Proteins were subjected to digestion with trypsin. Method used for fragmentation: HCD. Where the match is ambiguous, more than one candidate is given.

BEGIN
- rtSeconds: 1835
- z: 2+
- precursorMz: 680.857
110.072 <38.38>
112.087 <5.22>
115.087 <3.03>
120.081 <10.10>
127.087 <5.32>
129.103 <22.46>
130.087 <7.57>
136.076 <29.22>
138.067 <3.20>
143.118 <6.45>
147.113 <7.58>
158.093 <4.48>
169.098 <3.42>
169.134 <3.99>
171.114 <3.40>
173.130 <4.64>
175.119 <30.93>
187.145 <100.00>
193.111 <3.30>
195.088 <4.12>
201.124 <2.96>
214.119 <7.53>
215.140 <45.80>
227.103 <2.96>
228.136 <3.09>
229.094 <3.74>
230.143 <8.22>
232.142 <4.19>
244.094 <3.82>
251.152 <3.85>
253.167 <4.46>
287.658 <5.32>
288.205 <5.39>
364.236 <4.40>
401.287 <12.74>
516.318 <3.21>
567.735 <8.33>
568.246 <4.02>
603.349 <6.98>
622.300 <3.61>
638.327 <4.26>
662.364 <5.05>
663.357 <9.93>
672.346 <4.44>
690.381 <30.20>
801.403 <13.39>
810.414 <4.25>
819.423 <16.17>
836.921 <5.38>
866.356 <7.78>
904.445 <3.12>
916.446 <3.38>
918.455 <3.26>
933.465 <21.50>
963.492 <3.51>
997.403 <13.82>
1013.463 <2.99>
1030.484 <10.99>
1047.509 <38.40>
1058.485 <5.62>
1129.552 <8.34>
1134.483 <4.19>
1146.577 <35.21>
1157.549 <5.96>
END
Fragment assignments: 112.087 is Imm-R-NH3, 158.093 is y1-NH3, 175.119 is y1, 187.145 is a2, 214.119 is int. VN, 215.140 is b2, 229.094 is int. NN, 244.094 is int. NE, 288.205 is y2, 401.287 is y3, 516.318 is y4, 603.349 is y5, 672.346 is parent-NH3²⁺, 690.381 is y6, 819.423 is y7, 916.446 is y8-NH3, 933.465 is y8, 1030.484 is y9-NH3, 1047.509 is y9, 1129.552 is y10-NH3, 1146.577 is y10
Possible sequences:
#1 TIVNNESSDIIR	near certain, 99%
Modified residues: none
Chemical formula: C56H97N17O22
Calculated monoisotopic mass: 1359.6994 Da
Intensity explained: 57%
Bonds covered: 10 of 11
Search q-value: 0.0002
Observed mass: 1359.699 Da
Order taken from the database: T1-I2